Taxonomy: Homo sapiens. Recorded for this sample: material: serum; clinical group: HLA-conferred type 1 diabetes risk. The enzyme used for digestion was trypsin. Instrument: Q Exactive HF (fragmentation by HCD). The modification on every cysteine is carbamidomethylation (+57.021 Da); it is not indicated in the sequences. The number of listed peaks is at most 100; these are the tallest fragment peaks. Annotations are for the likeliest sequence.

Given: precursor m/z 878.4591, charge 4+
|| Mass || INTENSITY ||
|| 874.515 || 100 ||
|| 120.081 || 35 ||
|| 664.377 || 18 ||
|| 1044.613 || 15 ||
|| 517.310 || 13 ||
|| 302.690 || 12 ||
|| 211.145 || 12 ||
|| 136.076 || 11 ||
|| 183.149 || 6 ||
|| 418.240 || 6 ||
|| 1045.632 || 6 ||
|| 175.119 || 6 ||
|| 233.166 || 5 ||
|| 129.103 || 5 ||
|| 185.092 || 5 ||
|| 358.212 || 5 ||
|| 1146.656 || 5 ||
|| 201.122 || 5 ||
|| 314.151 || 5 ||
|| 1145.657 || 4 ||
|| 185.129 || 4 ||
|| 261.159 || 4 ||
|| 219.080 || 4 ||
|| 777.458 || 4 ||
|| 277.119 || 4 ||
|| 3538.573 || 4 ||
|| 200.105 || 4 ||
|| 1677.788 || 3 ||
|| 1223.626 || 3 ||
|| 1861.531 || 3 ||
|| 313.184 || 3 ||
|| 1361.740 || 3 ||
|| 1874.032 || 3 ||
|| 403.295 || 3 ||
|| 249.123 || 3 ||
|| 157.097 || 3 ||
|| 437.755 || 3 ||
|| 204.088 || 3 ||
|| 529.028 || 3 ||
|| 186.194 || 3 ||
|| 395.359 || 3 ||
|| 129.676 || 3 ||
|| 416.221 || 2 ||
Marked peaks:
175.119  y1
418.240  y4
517.310  y5
664.377  y6
777.458  y7
874.515  y8
437.755  y8++
1044.613  y10
1145.657  y11
1361.740  y13
219.080  b2
314.151  b3-H2O
129.103  VG-CO internal
157.097  VG internal
183.149  LP-CO internal
201.122  SL internal
211.145  LP internal
233.166  FL-CO internal
249.123  FE-CO internal
261.159  FL internal
277.119  FE internal
358.212  PFL internal
120.081  immonium F
1146.656  y11 M+1
Best hit: MSLSSFSVNRPFLFFIFEDTTGLPLFVGSVR - probable, 90%
Mods: none
Molecular formula: C166H248N38O44S
Monoisotopic mass: 3509.8057 Da
Error: +0.4 ppm
Explained intensity: 77%
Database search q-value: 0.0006
Source protein: Alpha-2-antiplasmin (SERPINF2, P08697)
Position in protein: 404-434
Taxon: Homo sapiens
Order not fixed by the main ion series: M1-S2, L3-E18, D19-T20, G22-L23, G28-V30